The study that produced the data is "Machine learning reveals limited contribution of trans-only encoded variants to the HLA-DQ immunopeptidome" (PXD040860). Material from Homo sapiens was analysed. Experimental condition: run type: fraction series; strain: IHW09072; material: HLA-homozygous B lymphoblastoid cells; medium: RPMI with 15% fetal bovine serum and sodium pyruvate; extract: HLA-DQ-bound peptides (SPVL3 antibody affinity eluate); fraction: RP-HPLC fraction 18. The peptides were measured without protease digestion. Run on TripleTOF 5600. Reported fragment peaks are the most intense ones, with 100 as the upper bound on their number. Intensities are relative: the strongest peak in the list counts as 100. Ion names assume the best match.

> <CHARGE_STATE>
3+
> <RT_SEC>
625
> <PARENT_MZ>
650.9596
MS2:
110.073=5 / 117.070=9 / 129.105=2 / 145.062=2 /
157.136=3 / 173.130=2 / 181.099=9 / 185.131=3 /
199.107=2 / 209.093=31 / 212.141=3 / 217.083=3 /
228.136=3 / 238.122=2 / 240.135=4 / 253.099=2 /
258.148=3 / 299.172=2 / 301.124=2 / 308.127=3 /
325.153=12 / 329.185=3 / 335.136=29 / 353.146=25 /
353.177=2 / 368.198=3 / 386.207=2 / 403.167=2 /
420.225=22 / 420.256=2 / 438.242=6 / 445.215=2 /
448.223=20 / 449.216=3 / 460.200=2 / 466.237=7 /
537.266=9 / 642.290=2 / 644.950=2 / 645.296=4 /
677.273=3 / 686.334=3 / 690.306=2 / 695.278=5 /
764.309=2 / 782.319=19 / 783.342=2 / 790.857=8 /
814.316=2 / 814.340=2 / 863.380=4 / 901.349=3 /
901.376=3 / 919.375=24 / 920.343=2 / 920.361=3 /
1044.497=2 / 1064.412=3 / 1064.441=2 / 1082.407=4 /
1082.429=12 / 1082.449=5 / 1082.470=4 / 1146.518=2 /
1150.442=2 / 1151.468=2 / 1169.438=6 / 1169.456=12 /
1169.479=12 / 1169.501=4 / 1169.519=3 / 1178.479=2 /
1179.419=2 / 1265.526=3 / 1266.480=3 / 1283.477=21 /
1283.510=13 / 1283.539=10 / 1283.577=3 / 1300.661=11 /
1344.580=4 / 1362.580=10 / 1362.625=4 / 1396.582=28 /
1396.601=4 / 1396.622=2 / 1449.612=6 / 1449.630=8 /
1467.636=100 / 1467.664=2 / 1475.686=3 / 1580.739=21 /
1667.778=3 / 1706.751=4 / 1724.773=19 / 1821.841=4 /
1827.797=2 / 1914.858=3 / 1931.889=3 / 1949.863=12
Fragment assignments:
ion	m/z
immonium H	110.073
int(GS)	145.062
int(IA-CO)	157.136
int(IA)	185.131
a(2)	199.107
b(2)-H2O	209.093
y(2)-H2O	217.083
int(LN)	228.136
int(GSI-H2O)	240.135
int(GSI)	258.148
int(ALN)	299.172
int(GSIA)	329.185
b(4)-H2O	353.146
int(ALNS)	386.207
y(8)++	460.200
b(5)-H2O	466.237
b(6)-H2O	537.266
parent-H2O+++	644.950
parent-NH3+++	645.296
y(6)-H2O	677.273
y(12)-NH3++	690.306
y(6)	695.278
y(7)-H2O	764.309
y(7)	782.319
y(14)++	790.857
y(8)-H2O	901.349
y(8)	919.375
y(9)-H2O	1064.412
y(9)	1082.429
y(10)-H2O	1151.468
y(10)	1169.456
b(11)	1169.519
y(11)-H2O	1265.526
y(11)-NH3	1266.480
y(11)	1283.510
y(12)	1396.582
y(13)-H2O	1449.612
y(13)	1467.636
y(14)	1580.739
y(15)	1667.778
y(16)-H2O	1706.751
y(16)	1724.773
y(17)	1821.841
b(17)-H2O	1827.797
ID: EPGSIALNSYHSRNCSES (confidence 0.99)
Modifications: none | Calculated monoisotopic mass: 1949.8538 Da | Share of listed intensity explained: 58% | Backbone bonds with an ion: 12 of 17 | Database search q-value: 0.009 | Protein match: Interferon gamma receptor 1 (IFNGR1, P15260) | Protein's organism: Homo sapiens | Residues the ladder does not order: R13-S18